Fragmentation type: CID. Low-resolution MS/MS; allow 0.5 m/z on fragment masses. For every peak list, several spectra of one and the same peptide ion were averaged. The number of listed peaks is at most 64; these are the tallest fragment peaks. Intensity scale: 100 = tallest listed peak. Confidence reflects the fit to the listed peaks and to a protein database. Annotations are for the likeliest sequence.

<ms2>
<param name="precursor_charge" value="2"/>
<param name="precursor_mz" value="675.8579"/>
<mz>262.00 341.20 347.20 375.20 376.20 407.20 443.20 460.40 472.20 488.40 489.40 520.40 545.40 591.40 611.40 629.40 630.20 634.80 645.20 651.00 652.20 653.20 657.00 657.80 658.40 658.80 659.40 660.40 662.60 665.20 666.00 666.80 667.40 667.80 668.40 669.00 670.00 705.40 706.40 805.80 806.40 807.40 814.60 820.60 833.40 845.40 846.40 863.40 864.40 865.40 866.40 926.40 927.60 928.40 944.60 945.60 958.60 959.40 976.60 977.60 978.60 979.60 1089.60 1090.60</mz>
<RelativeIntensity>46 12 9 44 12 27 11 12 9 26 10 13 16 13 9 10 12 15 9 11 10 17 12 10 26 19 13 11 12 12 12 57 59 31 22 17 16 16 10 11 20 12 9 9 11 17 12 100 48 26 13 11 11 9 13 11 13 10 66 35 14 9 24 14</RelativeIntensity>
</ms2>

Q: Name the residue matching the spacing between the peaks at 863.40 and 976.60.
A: It works out to 113.20, which fits leucine or isoleucine (L/I) (residue mass 113.08).

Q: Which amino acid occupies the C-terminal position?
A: It is lysine (K).

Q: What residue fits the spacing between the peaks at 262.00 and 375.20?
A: Measured gap 113.20 versus residue mass 113.08: a match to leucine or isoleucine (L/I).

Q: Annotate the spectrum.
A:
ion	m/z
b2	262.00
a3	347.20
b3	375.20
b3 13C	376.20
y3	407.20
b4	488.40
b4 13C	489.40
y4	520.40
b5 or y10(2+)	545.40
y5	591.40
parent-H2O(2+)	666.80
y6	705.40
y7	806.40
y7 13C	807.40
y8-H2O	845.40
y8	863.40
y8 13C	864.40
b9	944.60
y9	976.60
y9 13C	977.60
y10	1089.60
y10 13C	1090.60

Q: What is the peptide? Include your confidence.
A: FNILGTNAIMEK (confidence 99%)

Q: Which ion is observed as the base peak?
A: m/z 863.40 is identified as y8, representing the last 8 residues (GTNAIMEK), charge 1+.